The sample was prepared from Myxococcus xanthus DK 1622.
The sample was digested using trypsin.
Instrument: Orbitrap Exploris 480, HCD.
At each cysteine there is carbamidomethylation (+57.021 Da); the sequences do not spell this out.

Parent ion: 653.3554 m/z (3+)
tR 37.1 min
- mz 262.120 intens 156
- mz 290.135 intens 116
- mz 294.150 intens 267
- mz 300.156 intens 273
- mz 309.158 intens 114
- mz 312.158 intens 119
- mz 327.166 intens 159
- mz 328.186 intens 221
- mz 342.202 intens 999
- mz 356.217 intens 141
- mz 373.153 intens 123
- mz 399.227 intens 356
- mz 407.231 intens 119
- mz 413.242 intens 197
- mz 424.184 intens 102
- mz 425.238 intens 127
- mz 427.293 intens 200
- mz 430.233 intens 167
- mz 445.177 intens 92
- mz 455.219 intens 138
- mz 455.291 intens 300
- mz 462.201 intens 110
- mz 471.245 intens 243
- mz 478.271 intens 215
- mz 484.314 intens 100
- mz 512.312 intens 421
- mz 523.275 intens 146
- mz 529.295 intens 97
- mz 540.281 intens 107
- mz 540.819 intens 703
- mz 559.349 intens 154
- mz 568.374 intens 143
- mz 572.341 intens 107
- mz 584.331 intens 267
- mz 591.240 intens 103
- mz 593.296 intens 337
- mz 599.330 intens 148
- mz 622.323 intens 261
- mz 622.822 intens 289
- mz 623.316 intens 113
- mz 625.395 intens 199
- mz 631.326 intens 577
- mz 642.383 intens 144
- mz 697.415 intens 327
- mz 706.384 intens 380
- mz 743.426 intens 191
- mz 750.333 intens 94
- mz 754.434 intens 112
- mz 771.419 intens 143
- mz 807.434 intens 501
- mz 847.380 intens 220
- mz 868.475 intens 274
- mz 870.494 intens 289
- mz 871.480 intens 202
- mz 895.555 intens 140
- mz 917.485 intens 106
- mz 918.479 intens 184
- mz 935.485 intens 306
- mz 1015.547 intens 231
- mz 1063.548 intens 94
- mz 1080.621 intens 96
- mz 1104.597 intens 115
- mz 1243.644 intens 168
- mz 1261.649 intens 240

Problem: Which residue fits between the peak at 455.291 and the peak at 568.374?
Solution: Peak-to-peak difference 113.083; matches leucine or isoleucine (L/I), residue mass 113.084.

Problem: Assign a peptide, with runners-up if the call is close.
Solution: LLDILEPTQQTLDALM(ox)K
Certainty: confident

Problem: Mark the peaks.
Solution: 342.20 -> b3, 631.33 -> y11(2+), 807.43 -> y7, 706.38 -> y6, 593.30 -> y5, 697.42 -> b6, 935.49 -> y8, 455.29 -> b4, 622.82 -> y11-NH3(2+), 300.16 -> int(LDA), 294.15 -> y2, 622.32 -> y11-H2O(2+), 471.25 -> int(DILE), 1261.65 -> y11, 478.27 -> y4, 427.29 -> a4, 413.24 -> int(LDAL), 1243.64 -> y11-H2O, 327.17 -> int(PTQ), 599.33 -> y11-CH4SO(2+), 523.28 -> y9-H2O(2+), 642.38 -> y6-CH4SO, 568.37 -> b5, 356.22 -> int(ILE), 407.23 -> y3, 309.16 -> int(PTQ-H2O), 917.49 -> y8-H2O, 1063.55 -> y9

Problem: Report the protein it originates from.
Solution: Small ribosomal subunit protein uS10 (rpsJ, Q1D775), residues 73 to 89.

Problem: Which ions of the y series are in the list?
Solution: y2, y3, y4, y5, y6, y7, y8, y9 and y11.